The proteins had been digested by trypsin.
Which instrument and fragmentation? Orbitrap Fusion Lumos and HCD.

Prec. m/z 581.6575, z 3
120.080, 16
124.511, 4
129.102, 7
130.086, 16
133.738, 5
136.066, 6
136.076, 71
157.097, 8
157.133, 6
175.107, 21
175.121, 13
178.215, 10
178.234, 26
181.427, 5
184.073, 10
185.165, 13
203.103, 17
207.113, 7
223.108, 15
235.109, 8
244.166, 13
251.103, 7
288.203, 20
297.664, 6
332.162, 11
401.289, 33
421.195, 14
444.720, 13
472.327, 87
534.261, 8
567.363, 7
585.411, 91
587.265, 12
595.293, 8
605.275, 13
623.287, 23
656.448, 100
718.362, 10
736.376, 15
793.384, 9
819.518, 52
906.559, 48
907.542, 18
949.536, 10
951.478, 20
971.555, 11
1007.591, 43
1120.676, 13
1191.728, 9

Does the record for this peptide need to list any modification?
Negative.

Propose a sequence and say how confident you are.
1. TTFAMAITSYALALIR: 99%

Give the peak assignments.
y6 (656.448), y5 (585.411), y4 (472.327), imm. Y (136.076), y7 (819.518), y9 (1007.591), y3 (401.289), b6 (623.287), a2 (175.107), y2 (288.203), b2 (203.103), imm. F (120.080), b7 (736.376), int(SY-28) (223.108), int(FAMA) (421.195), y1 (175.121), b6-18 (605.275), y10 (1120.676), b3-18 (332.162), b7-18 (718.362), y11 (1191.728), a6 (595.293), int(YA) (235.109), int(SY) (251.103), int(YA-28) (207.113)

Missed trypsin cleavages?
It has none.

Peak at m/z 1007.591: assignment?
Assignment for m/z 1007.591: y9, i.e. the last 9 residues (TSYALALIR), charge 1+.

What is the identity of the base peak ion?
The annotation at m/z 656.448 is y6, which stands for the last 6 residues (ALALIR), charge 1+.